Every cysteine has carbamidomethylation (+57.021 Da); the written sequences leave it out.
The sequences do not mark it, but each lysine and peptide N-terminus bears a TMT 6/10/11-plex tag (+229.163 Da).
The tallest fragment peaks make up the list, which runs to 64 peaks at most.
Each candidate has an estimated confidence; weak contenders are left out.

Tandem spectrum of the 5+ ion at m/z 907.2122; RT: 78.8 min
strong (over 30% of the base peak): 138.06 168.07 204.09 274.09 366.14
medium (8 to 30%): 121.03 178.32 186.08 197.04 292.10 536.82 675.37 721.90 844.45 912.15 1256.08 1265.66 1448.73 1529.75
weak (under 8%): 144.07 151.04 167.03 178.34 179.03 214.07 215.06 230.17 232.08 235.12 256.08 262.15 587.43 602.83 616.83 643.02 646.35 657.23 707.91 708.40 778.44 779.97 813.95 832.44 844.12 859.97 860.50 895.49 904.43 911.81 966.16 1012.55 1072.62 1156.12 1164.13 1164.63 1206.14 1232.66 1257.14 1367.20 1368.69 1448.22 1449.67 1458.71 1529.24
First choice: KLCPDCPLLAPLN[Glycan:HexNAc4Hex5NeuAc2]DSR (high, 90%)
Modified residues: an N-glycan of composition HexNAc4Hex5NeuAc2 on N13
Molecular formula: C179[13C]8H309N31[15N]2O90S2
Matched intensity: 74%
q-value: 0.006
Taxon: Bos taurus
Measured neutral mass: 4531.025 Da
Peak identities: 138.06 ox HexNAc fragment | 144.07 ox HexNAc fragment | 168.07 ox HexNAc-2H2O | 186.08 ox HexNAc-H2O | 204.09 ox HexNAc | 230.17 intact tag | 262.15 y(2) | 274.09 ox NeuAc-H2O | 292.10 ox NeuAc | 366.14 ox HexHexNAc | 536.82 b(5)++ | 587.43 b(1) | 616.83 b(6)++ | 657.23 ox HexHexNAcNeuAc | 721.90 b(8)++ | 778.44 b(9)++ | 813.95 b(10)++ | 844.12 Y1+++ | 844.45 Y1+++ isotope | 911.81 Y2+++ | 912.15 Y2+++ isotope | 1072.62 b(5) | 1164.13 Y0++ | 1164.63 Y0++ isotope | 1232.66 b(6) | 1265.66 Y1++ | 1367.20 Y2++ | 1448.22 Y3++ | 1529.24 Y4++ | 1529.75 Y4++ isotope

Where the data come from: Origin (species): Homo sapiens. Recorded for this sample: material: cultured cells. The protein sample was treated with trypsin for digestion. The peptide ions were fragmented by HCD; the mass spectrometer was Orbitrap Fusion Lumos.